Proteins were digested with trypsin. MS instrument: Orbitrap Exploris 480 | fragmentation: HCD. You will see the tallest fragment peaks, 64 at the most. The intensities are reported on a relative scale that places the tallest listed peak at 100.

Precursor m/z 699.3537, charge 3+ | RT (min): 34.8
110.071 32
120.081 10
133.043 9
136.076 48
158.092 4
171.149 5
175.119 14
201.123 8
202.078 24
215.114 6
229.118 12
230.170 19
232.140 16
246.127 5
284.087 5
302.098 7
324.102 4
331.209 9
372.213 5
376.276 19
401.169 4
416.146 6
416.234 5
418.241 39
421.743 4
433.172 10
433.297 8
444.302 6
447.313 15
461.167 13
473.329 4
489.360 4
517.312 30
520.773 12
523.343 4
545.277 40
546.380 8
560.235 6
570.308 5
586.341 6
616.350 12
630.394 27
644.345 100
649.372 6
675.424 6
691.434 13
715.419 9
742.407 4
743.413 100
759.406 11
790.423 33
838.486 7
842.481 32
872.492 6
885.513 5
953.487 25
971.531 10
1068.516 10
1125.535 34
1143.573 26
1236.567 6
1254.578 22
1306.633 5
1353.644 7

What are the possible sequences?
[+229.1629]-GEEVVVEGDYC[+57.0215]LVSVGR
Estimated probability: 99%

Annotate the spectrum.
ion	m/z
C(cam) immonium	133.043
Y immonium	136.076
y1-NH3	158.092
y1	175.119
internal EV-CO	201.123
y2-NH3	215.114
internal EV	229.118
intact tag	230.170
y2	232.140
internal EGD-H2O	284.087
internal EGD	302.098
internal YC[+57.0215]	324.102
y3	331.209
internal VEGD	401.169
b2	416.234
y4	418.241
y5	517.312
b3	545.277
a4	616.350
y6	630.394
b4	644.345
a5	715.419
b5	743.413
y7	790.423
b6	842.481
y8	953.487
b7	971.531
y9	1068.516
y10	1125.535
b9	1143.573
y11-H2O	1236.567
y11	1254.578
b10	1306.633
y12	1353.644

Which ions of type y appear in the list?
y1, y2, y3, y4, y5, y6, y7, y8, y9, y10, y11 and y12.

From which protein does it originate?
Dihydrolipoyl dehydrogenase (lpdA, A0AAD1DVD9, Chryseobacterium indologenes), residues 257 to 273 (not unique: other genes encoding it, 1).